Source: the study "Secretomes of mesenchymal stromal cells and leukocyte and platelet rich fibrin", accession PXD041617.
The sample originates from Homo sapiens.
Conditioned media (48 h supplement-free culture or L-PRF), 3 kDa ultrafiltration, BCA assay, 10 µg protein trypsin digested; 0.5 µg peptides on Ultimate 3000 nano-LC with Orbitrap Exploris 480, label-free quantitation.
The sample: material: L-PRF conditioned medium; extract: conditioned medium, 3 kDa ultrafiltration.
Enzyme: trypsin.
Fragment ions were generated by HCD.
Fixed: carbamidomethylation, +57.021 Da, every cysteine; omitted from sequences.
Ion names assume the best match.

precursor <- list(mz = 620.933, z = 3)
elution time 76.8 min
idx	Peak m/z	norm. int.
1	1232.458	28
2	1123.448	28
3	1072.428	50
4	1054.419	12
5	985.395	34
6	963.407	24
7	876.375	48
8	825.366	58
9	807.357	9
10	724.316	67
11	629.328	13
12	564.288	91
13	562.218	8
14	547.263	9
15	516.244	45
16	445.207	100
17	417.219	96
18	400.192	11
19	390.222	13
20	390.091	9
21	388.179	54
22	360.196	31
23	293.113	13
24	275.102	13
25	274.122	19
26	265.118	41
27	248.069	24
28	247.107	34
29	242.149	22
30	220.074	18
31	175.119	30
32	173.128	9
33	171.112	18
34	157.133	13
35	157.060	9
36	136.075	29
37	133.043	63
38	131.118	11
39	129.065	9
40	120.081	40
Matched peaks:
F immonium 120.081
int. GA 129.065
C(cam) immonium 133.043
Y immonium 136.075
int. LG 171.112
y1 175.119
int. CS-CO 220.074
int. LGA 242.149
a2 247.107
int. CS 248.069
int. IC 274.122
b2 275.102
y3 360.196
y4-NH3 400.192
y4 417.219
b4 445.207
b5 516.244
y5-NH3 547.263
y5 564.288
b6 629.328
y6 724.316
y7-H2O 807.357
y7 825.366
y8 985.395
y9-H2O 1054.419
y9 1072.428
y10 1232.458
Best candidate: [Glu->pyro-Glu]-EYLGAICSCTCFGGQR
How sure: 55%
Close rivals: n/a
Observed mass: 1859.777 Da